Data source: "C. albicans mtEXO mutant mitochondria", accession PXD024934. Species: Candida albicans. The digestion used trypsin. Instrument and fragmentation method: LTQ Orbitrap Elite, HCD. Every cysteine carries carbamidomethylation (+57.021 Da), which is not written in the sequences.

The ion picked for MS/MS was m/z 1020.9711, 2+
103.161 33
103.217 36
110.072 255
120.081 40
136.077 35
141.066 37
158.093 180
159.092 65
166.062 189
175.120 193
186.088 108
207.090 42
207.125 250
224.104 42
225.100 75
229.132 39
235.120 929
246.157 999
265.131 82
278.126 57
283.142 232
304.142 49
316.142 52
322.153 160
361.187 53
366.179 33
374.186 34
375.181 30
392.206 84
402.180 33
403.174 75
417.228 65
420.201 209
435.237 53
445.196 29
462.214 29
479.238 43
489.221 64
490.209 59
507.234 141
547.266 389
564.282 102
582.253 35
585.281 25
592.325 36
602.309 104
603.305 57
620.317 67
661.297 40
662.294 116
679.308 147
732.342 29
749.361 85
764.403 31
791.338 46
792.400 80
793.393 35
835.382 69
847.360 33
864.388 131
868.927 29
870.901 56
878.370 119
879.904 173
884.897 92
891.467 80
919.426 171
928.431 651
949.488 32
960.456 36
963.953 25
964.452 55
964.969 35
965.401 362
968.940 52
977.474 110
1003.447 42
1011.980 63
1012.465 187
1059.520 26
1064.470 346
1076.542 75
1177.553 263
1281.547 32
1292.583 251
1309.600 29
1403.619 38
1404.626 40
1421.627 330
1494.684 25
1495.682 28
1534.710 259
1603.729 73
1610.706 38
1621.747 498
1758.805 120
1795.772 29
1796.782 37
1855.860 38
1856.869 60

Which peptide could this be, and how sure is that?
NAPHSLEDIVSSEDWDAR
Reliability: 0.99

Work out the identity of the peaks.
246.157 [y2]; 235.120 [internal PH]; 928.431 [y16++]; 1621.747 [y14]; 547.266 [y4]; 965.401 [y8]; 1064.470 [y9]; 1421.627 [y12]; 1177.553 [y10]; 1534.710 [y13]; 110.072 [imm(H)]; 1292.583 [y11]; 207.125 [internal PH-CO]; 283.142 [b3]; 420.201 [b4]; 175.120 [y1]; 1012.465 [parent-NH3++]; 158.093 [a2]; 879.904 [y15++]; 919.426 [y16-H2O++]; 322.153 [internal PHS]; 679.308 [internal PHSLED]; 507.234 [b5]; 864.388 [b8]; 1758.805 [y15]; 878.370 [y7]; 662.294 [y5]; 977.474 [b9]; 186.088 [b2]; 602.309 [b6-H2O]; 564.282 [internal PHSLE]; 749.361 [b7]; 392.206 [a4]; 265.131 [b3-H2O]; 1076.542 [b10]; 225.100 [internal HS]; 403.174 [b4-NH3]; 1603.729 [y14-H2O]; 620.317 [b6]; 159.092 [imm(W)]; 489.221 [b5-H2O]; 1856.869 [y16 iso1]; 490.209 [b5-NH3]; 870.901 [y15-H2O++]; 964.452 [y17++ iso1]; 361.187 [y3]; 435.237 [internal PHSL]; 304.142 [internal PHS-H2O]; 791.338 [y6]; 479.238 [a5]; 207.090 [internal HS-H2O]; 1404.626 [y12-H2O iso1]; 229.132 [y2-NH3]; 1403.619 [y12-H2O]; 1855.860 [y16]; 1796.782 [b16 iso1]; 592.325 [a6]; 960.456 [b9-NH3]; 847.360 [b8-NH3]; 445.196 [internal SLED]; 732.342 [b7-NH3]; 1795.772 [b16]; 1495.682 [b14 iso1]; 1059.520 [b10-NH3]; 963.953 [y17++]; 1494.684 [b14]

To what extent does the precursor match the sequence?
Calc. m/z 1020.9665, error +4.5 ppm.

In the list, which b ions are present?
b2, b3, b4, b5, b6, b7, b8, b9, b10, b14 and b16.

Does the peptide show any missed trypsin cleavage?
Zero.